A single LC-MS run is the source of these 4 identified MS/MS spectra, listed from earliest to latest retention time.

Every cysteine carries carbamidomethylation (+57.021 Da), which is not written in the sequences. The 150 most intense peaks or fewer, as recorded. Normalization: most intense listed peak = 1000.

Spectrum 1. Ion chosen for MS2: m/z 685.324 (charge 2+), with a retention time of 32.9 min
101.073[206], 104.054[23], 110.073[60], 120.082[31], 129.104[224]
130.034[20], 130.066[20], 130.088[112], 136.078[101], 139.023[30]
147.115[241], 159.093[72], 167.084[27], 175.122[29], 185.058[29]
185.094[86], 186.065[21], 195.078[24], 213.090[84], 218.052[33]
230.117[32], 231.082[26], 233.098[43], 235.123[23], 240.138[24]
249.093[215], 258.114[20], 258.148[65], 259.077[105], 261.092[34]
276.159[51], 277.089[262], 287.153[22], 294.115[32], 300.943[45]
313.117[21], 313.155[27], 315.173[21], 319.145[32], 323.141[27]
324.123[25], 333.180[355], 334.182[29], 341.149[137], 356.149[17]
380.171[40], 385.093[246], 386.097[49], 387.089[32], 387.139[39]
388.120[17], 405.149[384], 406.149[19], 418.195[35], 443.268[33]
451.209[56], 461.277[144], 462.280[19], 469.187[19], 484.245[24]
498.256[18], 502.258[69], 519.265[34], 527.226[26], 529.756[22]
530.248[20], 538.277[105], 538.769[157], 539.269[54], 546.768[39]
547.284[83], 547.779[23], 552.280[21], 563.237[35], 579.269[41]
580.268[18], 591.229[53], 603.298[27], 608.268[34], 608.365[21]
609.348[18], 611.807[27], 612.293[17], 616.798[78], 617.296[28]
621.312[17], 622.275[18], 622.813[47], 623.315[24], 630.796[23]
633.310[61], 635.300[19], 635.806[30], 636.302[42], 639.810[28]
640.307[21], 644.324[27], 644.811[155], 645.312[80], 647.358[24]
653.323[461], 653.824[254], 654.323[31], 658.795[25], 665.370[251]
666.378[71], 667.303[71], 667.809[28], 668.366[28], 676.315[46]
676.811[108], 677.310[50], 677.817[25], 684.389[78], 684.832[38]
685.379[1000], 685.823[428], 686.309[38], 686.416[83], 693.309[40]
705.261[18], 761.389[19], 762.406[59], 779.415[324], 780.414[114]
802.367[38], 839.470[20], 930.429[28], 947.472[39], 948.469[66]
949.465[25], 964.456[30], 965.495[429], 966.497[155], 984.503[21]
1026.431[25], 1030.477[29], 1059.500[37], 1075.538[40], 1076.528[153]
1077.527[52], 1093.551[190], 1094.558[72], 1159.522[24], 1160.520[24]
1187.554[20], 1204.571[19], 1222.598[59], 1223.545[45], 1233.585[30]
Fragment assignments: 147.115 = y1; 276.159 = y2; 333.180 = y3; 461.277 = y4; 665.370 = y6; 779.415 = y7; 965.495 = y8; 1093.551 = y9; 547.284 = y9²⁺; 1222.598 = y10; 611.807 = y10²⁺; 277.089 = b2; 405.149 = b3; 591.229 = b4; 129.104 = y1-H2O; 130.088 = y1-NH3; 258.148 = y2-H2O; 315.173 = y3-H2O; 443.268 = y4-H2O; 647.358 = y6-H2O; 948.469 = y8-NH3; 1075.538 = y9-H2O; 1076.528 = y9-NH3; 538.277 = y9-H2O²⁺; 538.769 = y9-NH3²⁺; 213.090 = b2-CH4SO; 259.077 = b2-H2O; 341.149 = b3-CH4SO; 387.139 = b3-H2O; 388.120 = b3-NH3; 249.093 = a2; 563.237 = a4; 653.323 = prec-CH4SO²⁺; 676.315 = prec-H2O²⁺; 676.811 = prec-NH3²⁺; 230.117 = int. EQ-CO; 258.114 = int. EQ; 319.145 = int. NGF; 101.073 = imm. Q; 104.054 = imm. M; 120.082 = imm. F; 159.093 = imm. W; 334.182 = y3 M+1; 406.149 = b3 M+1; 462.280 = y4 M+1; 539.269 = y9-NH3²⁺ M+1; 653.824 = prec-CH4SO²⁺ M+1; 654.323 = prec-CH4SO²⁺ M+2; 666.378 = y6 M+1; 677.310 = prec-NH3²⁺ M+1; 677.817 = prec-NH3²⁺ M+2; 780.414 = y7 M+1; 949.465 = y8-NH3 M+1; 966.497 = y8 M+1; 1077.527 = y9-NH3 M+1; 1094.558 = y9 M+1
Candidate: M[Oxidation]EQWNGFKGEK
Match confidence: high
Competing matches: none
Modifications: oxidation on M1
Elemental formula: C60H88N16O19S
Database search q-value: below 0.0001
Protein match: Formate acetyltransferase (pflB, A0AAW8RFT6)
Protein's organism: Carnobacterium divergens

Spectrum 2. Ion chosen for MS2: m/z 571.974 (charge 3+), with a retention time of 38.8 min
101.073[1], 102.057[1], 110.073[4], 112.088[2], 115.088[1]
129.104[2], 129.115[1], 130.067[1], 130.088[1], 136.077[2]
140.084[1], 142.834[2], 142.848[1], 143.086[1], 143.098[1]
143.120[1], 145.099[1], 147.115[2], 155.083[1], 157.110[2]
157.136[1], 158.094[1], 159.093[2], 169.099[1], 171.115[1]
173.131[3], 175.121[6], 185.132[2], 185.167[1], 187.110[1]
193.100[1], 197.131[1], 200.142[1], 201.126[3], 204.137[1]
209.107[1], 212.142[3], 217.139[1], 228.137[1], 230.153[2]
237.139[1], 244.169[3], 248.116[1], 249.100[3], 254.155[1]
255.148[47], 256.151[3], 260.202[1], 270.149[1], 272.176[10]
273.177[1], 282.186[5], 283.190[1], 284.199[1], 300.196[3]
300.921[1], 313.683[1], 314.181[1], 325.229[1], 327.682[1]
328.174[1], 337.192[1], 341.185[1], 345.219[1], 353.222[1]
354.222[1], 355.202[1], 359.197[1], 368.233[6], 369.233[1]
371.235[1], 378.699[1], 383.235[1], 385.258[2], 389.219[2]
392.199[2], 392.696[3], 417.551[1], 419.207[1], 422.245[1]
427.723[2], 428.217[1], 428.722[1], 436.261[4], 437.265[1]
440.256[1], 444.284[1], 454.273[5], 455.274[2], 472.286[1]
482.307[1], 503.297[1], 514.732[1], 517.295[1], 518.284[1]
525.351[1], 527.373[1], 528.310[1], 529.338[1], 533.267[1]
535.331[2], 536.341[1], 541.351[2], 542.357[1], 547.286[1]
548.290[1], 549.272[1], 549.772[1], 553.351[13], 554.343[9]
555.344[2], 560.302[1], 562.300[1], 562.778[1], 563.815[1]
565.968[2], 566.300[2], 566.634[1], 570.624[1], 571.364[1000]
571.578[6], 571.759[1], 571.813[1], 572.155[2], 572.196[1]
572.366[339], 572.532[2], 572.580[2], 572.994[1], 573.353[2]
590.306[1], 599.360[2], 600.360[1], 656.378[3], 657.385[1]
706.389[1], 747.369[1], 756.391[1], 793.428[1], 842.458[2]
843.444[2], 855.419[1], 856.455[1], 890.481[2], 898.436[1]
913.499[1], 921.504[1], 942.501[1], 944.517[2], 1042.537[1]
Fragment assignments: 147.115 = y1; 204.137 = y2; 389.219 = y4; 599.360 = y6; 656.378 = y7; 842.458 = y8; 913.499 = y9; 1042.537 = y10; 590.306 = y11²⁺; 793.428 = y15²⁺; 129.104 = y1-H2O; 130.088 = y1-NH3; 187.110 = y2-NH3; 248.116 = b2-H2O; 249.100 = b2-NH3; 419.207 = b4-NH3; 517.295 = b5-H2O; 518.284 = b5-NH3; 327.682 = b6-H2O²⁺; 328.174 = b6-NH3²⁺; 392.199 = b7-H2O²⁺; 392.696 = b7-NH3²⁺; 855.419 = b8-NH3; 427.723 = b8-H2O²⁺; 428.217 = b8-NH3²⁺; 549.272 = b10-H2O²⁺; 549.772 = b10-NH3²⁺; 747.369 = b14-NH3²⁺; 101.073 = a1; 565.968 = prec-H2O³⁺; 566.300 = prec-NH3³⁺; 102.057 = imm. E; 110.073 = imm. H; 159.093 = imm. W; 428.722 = b8-NH3²⁺ M+1; 566.634 = prec-NH3³⁺ M+1; 600.360 = y6 M+1; 657.385 = y7 M+1
Candidate: QHGIVHEAWGPLGQGK
Match confidence: high
Competing matches: none
Modifications: none
Elemental formula: C77H116N24O21
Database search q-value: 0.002
Protein match: Aldo/keto reductase (CKN69_08495, A0A7Z8CY08)
Protein's organism: Carnobacterium divergens

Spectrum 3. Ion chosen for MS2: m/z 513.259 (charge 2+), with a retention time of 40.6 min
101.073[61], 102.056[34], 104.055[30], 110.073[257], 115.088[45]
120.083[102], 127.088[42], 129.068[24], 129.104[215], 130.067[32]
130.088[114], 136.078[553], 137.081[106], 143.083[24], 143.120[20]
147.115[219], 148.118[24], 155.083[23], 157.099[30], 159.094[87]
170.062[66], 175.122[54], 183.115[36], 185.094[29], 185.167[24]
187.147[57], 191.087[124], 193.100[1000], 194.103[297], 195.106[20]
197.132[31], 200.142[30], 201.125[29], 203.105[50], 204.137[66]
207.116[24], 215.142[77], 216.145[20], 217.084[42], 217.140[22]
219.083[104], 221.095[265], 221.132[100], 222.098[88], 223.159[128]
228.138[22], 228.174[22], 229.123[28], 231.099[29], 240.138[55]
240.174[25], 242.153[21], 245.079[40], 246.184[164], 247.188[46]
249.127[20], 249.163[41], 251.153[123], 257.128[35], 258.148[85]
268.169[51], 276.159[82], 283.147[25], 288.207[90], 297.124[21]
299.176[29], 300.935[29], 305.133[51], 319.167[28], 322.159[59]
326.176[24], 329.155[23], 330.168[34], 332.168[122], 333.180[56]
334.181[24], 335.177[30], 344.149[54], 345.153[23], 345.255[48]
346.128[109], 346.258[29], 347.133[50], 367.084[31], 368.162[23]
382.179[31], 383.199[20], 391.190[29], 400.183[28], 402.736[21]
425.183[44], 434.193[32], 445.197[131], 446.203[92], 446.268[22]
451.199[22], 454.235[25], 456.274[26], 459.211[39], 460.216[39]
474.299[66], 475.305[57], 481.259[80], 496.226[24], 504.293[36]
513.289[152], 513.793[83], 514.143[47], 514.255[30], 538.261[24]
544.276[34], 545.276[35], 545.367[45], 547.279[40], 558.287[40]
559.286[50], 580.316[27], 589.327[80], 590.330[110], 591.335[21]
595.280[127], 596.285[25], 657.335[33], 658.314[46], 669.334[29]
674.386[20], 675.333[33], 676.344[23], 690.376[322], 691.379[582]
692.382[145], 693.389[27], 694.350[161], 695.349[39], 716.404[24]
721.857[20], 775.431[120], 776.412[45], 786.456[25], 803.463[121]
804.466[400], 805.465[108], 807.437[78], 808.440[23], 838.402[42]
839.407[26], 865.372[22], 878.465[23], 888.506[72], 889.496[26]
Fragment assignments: 147.115 = y1; 276.159 = y2; 391.190 = y3; 538.261 = y4; 595.280 = y5; 694.350 = y6; 807.437 = y7; 219.083 = b2; 332.168 = b3; 129.104 = y1-H2O; 130.088 = y1-NH3; 258.148 = y2-H2O; 676.344 = y6-H2O; 155.083 = b2-CH4SO; 268.169 = b3-CH4SO; 191.087 = a2; 481.259 = prec-CH4SO²⁺; 102.056 = imm. E; 104.055 = imm. M; 120.083 = imm. F; 148.118 = y1 M+1; 596.285 = y5 M+1; 695.349 = y6 M+1; 808.440 = y7 M+1
Candidate: M[Oxidation]AIVGFDEK
Match confidence: high
Competing matches: none
Modifications: oxidation on M1
Elemental formula: C45H72N10O15S
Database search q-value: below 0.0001
Apparently also in the isolation window: GYITDEVVK, 2+, precursor 512.28. Ions: 221.095 = b2; 246.184 = y2; 334.181 = b3; 345.255 = y3; 474.299 = y4; 589.327 = y5; 690.376 = y6; 803.463 = y7

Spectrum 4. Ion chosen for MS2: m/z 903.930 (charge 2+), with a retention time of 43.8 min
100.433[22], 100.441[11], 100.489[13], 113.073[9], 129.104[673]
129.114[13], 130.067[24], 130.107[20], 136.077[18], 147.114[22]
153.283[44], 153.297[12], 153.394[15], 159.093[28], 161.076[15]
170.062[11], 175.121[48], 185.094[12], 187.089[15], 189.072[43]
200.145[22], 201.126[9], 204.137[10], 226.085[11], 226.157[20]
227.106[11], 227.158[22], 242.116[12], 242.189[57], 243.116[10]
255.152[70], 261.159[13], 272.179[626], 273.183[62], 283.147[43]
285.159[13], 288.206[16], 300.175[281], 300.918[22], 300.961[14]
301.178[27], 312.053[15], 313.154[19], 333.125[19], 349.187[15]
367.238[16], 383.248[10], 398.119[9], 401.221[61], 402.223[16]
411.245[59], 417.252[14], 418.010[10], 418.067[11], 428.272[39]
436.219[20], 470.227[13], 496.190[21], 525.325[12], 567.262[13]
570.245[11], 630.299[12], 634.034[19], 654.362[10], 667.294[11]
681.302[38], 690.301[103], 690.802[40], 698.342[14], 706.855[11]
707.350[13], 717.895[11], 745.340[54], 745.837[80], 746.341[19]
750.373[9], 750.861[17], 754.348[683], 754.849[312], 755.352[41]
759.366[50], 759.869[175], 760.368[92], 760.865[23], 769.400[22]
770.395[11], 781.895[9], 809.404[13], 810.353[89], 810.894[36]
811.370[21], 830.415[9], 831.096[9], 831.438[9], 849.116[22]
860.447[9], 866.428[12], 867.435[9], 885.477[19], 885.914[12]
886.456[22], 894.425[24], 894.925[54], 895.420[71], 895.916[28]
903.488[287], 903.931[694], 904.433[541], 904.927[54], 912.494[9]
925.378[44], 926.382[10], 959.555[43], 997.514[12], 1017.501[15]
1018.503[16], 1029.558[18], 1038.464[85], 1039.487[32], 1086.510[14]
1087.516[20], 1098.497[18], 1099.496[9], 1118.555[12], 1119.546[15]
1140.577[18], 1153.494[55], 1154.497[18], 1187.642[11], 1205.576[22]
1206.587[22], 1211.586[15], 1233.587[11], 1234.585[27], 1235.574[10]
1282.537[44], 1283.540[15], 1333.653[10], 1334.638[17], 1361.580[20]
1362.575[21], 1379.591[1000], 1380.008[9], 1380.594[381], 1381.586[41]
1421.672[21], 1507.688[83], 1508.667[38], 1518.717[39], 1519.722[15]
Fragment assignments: 175.121 = y1; 349.187 = y3; 436.219 = y4; 567.262 = y5; 681.302 = y6; 810.353 = y7; 925.378 = y8; 1038.464 = y9; 1153.494 = y10; 1282.537 = y11; 1379.591 = y12; 690.301 = y12²⁺; 1507.688 = y13; 754.348 = y13²⁺; 810.894 = y14²⁺; 300.175 = b2; 428.272 = b3; 525.325 = b4; 654.362 = b5; 769.400 = b6; 997.514 = b8; 1361.580 = y12-H2O; 1362.575 = y12-NH3; 745.340 = y13-H2O²⁺; 745.837 = y13-NH3²⁺; 411.245 = b3-NH3; 272.179 = a2; 894.925 = prec-H2O²⁺; 895.420 = prec-NH3²⁺; 903.931 = prec²⁺; 226.157 = int. KP; 227.106 = int. PE; 242.189 = int. IK; 333.125 = int. NMS; 470.227 = int. KPED; 570.245 = int. PEDLD; 129.114 = imm. R; 159.093 = imm. W; 273.183 = a2 M+1; 301.178 = b2 M+1; 690.802 = y12²⁺ M+1; 746.341 = y13-NH3²⁺ M+1; 754.849 = y13²⁺ M+1; 755.352 = y13²⁺ M+2; 895.916 = prec-NH3²⁺ M+1; 904.433 = prec²⁺ M+1; 926.382 = y8 M+1; 1154.497 = y10 M+1; 1283.540 = y11 M+1; 1380.594 = y12 M+1; 1381.586 = y12 M+2
Candidate: WIKPEDLDENMSSSR
Match confidence: high
Competing matches: none
Modifications: none
Elemental formula: C76H119N21O28S
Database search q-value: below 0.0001
Protein match: Peptide chain release factor 3 (prfC, A0AAW8RD21)
Protein's organism: Carnobacterium divergens
Apparently also in the isolation window: ENGATVFGYHVNDPER, 2+, precursor 902.93. Ions: 401.221 = y3; 866.428 = y7; 1086.510 = y9; 1233.587 = y10

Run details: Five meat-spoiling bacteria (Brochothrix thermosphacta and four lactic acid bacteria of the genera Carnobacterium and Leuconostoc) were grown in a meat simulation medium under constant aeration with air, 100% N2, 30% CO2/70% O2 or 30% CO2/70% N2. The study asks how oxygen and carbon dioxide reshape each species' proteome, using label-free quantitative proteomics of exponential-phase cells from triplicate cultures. The sample: material: bacterial cells; medium: meat simulation medium; time: exponential growth phase. Protein digestion was performed with trypsin. MS/MS on Q Exactive HF-X, fragmentation by HCD.